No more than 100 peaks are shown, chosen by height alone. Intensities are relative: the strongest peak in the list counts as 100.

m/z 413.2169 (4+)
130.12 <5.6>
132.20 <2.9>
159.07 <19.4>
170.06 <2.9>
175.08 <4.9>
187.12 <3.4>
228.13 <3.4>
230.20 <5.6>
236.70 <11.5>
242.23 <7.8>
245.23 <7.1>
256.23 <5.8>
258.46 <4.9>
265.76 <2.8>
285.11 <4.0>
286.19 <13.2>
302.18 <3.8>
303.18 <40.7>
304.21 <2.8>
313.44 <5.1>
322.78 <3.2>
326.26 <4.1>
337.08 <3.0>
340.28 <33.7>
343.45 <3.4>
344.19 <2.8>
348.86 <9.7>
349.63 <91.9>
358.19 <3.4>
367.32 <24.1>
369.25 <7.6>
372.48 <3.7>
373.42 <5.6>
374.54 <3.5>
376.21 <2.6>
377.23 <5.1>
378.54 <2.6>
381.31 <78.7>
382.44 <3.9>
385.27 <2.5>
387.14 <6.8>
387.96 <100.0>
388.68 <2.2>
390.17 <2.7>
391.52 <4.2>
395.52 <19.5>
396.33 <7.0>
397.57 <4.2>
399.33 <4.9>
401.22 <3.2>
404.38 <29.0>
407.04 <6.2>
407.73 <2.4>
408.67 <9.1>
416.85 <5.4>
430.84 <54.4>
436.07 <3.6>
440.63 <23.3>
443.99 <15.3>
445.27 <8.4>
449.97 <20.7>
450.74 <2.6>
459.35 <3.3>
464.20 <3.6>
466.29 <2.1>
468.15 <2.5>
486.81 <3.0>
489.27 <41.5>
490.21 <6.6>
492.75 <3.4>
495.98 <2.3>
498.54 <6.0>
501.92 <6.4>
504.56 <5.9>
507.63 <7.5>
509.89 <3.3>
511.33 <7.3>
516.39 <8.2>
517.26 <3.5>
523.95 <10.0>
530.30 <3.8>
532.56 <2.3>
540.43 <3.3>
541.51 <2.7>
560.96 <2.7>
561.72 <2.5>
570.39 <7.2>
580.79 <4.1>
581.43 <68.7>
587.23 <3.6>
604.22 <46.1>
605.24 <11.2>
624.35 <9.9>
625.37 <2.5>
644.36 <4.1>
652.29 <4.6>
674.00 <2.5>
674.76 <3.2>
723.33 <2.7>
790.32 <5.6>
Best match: (+229.16)-GSHIHVWDWQR - 0.99
Precursor error: -2.5 ppm; Explained intensity: 59%; Bonds covered: 8 of 10; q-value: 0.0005; Organism: Rattus norvegicus; Termini: one end was not made by the enzyme; Order not fixed by the main ion series: G1-H3
Labelled peaks:
159.07  W immonium
175.08  y(1)
286.19  y(2)-17
303.18  y(2)
349.63  b(7)^3+
381.31  b(5)^2+
387.96  b(8)^3+
395.52  y(5)^2+
408.67  parent-18^4+
430.84  b(6)^2+
445.27  y(6)^2+
489.27  y(3)
490.21  y(3) 13C
511.33  b(3)
523.95  b(7)^2+
581.43  b(8)^2+
604.22  y(4)
605.24  y(4) 13C
624.35  b(4)
625.37  b(4) 13C
790.32  y(5)

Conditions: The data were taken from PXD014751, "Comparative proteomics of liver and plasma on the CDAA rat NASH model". The sample was obtained from Rattus norvegicus. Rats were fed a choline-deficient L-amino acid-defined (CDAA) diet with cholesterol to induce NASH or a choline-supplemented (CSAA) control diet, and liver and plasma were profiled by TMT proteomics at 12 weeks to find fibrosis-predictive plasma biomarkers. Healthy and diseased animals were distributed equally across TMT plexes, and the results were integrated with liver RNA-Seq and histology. The sample: strain: Han Wistar (RjHan:WI); time: 12 weeks on diet; diet: CDAA and CSAA animals mixed in one TMT plex. Proteolysis: trypsin. Mass spectrometer Orbitrap Fusion Lumos, fragmentation CID. Fragment tolerance: 0.5 m/z.